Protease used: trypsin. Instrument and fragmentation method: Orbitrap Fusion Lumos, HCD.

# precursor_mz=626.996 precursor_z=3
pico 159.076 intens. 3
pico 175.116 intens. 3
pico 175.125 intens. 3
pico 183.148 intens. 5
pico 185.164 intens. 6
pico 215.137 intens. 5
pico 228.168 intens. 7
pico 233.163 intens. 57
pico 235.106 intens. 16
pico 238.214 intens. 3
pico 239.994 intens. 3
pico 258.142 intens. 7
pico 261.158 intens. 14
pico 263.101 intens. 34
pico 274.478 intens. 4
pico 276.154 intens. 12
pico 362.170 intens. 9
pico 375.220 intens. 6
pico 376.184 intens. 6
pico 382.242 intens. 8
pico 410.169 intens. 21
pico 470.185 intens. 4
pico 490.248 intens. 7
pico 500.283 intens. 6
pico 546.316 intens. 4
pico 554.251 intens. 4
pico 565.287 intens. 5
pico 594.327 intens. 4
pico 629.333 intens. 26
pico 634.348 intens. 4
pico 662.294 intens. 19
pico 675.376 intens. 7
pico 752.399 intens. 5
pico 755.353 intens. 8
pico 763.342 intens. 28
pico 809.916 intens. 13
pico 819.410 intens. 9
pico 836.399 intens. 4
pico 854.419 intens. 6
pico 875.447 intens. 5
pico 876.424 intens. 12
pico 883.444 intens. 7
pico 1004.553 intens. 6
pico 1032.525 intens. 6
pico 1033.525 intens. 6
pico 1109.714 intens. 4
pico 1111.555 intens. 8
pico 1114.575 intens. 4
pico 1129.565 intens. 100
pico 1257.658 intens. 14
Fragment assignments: y_2 +Q[+0.9840]K (276.154) | y_3 +V (375.220) | y_4 +D (490.248) | y_6 +GD (662.294) | y_7 +T (763.342) | y_8 +I (876.424) | y_11 +PGV (1129.565) | y_11 2+ (565.287) | y_12 +K (1257.658) | y_12 2+ (629.333) | y_14 2+ +FV (752.399) | y_15 2+ +D (809.916) | y_16 2+ +F (883.444) | b_2 +IF (261.158) | b_3 +D (376.184) | y_2-H2O (258.142) | y_11-H2O (1111.555) | a_2 (233.163) | int(TG) (159.076) | int(IT) (215.137) | int(VK) (228.168) | int(FD-CO) (235.106) | int(FD) (263.101) | int(DFV) (362.170) | int(VKPG) (382.242) | int(FDF) (410.169)
First choice: IFDFVKPGVITGDDVQ[+0.9840]K
Confidence in the match: very high, 99%
Mods: deamidation on Q16 | Calculated monoisotopic mass: 1877.9775 Da | Backbone bonds with an ion: 11 of 16 | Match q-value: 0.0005